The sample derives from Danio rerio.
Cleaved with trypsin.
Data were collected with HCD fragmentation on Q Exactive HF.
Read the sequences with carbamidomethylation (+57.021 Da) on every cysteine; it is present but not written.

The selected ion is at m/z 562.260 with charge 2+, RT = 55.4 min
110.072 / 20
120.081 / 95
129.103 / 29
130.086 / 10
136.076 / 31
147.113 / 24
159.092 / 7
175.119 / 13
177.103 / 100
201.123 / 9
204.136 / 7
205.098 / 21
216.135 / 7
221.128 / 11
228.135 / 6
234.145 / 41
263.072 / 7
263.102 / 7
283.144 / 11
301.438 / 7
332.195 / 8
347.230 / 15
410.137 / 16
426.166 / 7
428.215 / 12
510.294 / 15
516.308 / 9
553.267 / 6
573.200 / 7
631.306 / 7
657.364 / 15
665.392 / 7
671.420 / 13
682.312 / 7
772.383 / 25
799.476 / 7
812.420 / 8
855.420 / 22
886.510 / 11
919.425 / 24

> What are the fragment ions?
147.113 -> y1, 234.145 -> y2, 347.230 -> y3, 510.294 -> y4, 657.364 -> y5, 772.383 -> y6, 919.425 -> y7, 205.098 -> b2, 129.103 -> y1-H2O, 130.086 -> y1-NH3, 216.135 -> y2-H2O, 177.103 -> a2, 201.123 -> internal-IS, 263.072 -> internal-M[Oxidation]D, 263.102 -> internal-DF, 410.137 -> internal-FM[Oxidation]D, 426.166 -> internal-DFY, 573.200 -> internal-M[Oxidation]DFY, 120.081 -> F immonium, 136.076 -> Y immonium

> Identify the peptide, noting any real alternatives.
{"GFM[Oxidation]DFYISK": "99%"}